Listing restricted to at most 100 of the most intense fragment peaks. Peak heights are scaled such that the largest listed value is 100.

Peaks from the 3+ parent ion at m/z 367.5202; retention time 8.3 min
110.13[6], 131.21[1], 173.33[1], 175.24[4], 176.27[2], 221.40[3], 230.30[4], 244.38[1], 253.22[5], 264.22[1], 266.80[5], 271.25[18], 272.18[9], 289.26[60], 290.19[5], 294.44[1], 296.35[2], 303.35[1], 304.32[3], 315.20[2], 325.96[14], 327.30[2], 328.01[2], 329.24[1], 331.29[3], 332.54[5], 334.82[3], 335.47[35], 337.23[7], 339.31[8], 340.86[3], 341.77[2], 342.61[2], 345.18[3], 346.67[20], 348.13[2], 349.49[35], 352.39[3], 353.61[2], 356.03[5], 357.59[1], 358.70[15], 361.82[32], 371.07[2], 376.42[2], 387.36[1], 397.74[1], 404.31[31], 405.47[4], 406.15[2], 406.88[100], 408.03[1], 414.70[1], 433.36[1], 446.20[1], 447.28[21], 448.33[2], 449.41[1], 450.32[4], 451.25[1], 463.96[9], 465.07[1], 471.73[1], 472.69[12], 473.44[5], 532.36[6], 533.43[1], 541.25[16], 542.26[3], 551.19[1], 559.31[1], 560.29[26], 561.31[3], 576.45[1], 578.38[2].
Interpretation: (tmt)-GC(cam)IHDNR - 98%
Precursor error: -0.7 ppm | Share of listed intensity explained: 62% | Bonds covered: 5 of 6 | Protein's organism: Mus musculus | Order not fixed by the main ion series: G1-C2
Ions assigned:
imm. H: 110.13
y1: 175.24
y4^2 or y2-18: 271.25
y2: 289.26
b4^2: 349.49
parent-18^3: 361.82
y3: 404.31
y3 M+1: 405.47
b5^2: 406.88
b2: 447.28
b2 M+1: 448.33
b6^2: 463.96
a3: 532.36
y4: 541.25
b3: 560.29
b3 M+1: 561.31

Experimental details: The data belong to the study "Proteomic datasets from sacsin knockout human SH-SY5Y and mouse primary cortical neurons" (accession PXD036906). The sample originates from Mus musculus. Proteins were cut into peptides with trypsin. Note that fragmentation was by CID. The fragment scans are low resolution (about ±0.5 m/z).